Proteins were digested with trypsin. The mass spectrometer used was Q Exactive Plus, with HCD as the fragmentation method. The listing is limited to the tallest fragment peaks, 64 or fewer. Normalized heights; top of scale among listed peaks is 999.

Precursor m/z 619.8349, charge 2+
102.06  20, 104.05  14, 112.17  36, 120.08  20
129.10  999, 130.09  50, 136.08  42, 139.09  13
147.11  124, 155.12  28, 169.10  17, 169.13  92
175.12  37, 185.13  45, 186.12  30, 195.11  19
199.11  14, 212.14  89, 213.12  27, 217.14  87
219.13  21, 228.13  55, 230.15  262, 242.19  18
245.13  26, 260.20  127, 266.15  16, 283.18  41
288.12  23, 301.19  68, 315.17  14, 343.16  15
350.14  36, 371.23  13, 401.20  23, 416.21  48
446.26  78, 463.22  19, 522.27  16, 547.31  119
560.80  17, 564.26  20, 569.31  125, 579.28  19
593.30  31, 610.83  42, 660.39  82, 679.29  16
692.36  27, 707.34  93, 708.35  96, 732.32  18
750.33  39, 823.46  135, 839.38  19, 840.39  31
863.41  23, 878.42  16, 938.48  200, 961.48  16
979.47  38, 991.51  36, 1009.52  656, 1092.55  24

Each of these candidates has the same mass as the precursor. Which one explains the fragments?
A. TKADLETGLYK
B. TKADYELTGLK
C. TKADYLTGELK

C; TKADYLTGELK. Per candidate, the matched b and y ions number 9 for A, 13 for B and 16 for C.

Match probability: 99%
Explained peaks: {"129.10": "y(1)-H2O", "1009.52": "y(9)", "230.15": "b(2)", "938.48": "y(8)", "823.46": "y(7)", "260.20": "y(2)", "569.31": "y(10)++", "147.11": "y(1)", "547.31": "y(5)", "212.14": "b(2)-H2O", "660.39": "y(6)", "446.26": "y(4)", "301.19": "b(3)", "130.09": "y(1)-NH3", "416.21": "b(4)", "136.08": "Imm-Y", "610.83": "p-H2O++", "283.18": "b(3)-H2O", "979.47": "b(9)", "991.51": "y(9)-H2O", "350.14": "int ADY", "692.36": "b(6)", "213.12": "b(2)-NH3", "1092.55": "b(10)", "401.20": "int LTGE", "288.12": "int TGE", "102.06": "Imm-E", "463.22": "int ADYL", "579.28": "b(5)", "242.19": "y(2)-H2O", "560.80": "y(10)-NH3++", "315.17": "int KAD", "371.23": "y(3)-H2O"}